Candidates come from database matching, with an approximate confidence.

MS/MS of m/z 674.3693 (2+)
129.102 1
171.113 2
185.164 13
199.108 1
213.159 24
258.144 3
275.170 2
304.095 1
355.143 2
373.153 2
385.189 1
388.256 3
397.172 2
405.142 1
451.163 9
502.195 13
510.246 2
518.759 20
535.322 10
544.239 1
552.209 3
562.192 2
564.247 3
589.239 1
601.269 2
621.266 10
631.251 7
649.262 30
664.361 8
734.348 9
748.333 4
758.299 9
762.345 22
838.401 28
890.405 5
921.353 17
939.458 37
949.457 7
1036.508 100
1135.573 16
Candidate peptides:
  VLVPTC[Propionamide]EFIQK: 0.90
Modified residues: propionamide on C6
Molecular formula: C62H102N14O17S
Share of listed intensity explained: 82%
Backbone bonds with an ion: 8 of 10
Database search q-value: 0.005
Protein match: isocitrate lyase (PPAR00522_LOCUS6380, A0A7S0UV70)
Position in protein: 144-154
Observed mass: 1346.724 Da
Ions assigned:
129.102: y(1)-H2O
171.113: int PT-CO
185.164: a(2)
199.108: int PT
213.159: b(2)
258.144: y(2)-NH3
275.170: y(2)
304.095: int C[Propionamide]E
355.143: int PTC[Propionamide]-H2O
373.153: int PTC[Propionamide]
388.256: y(3)
405.142: int TC[Propionamide]E
451.163: int C[Propionamide]EF
502.195: int PTC[Propionamide]E
510.246: y(8)-NH3++
518.759: y(8)++
535.322: y(4)
552.209: int TC[Propionamide]EF
564.247: int C[Propionamide]EFI
649.262: int PTC[Propionamide]EF
664.361: y(5)
762.345: int PTC[Propionamide]EFI
838.401: y(6)
939.458: y(7)
1036.508: y(8)
1135.573: y(9)

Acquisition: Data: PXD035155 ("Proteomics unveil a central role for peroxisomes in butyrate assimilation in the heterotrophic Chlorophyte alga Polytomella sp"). The sample was taken from Polytomella sp. SAG 198.80. Sample conditions: strain: SAG 198.80; material: cells; medium: HBP medium with butyrate (1 gC/L); time: exponential growth phase. The proteins were cleaved with trypsin. Data were collected on Q Exactive HF.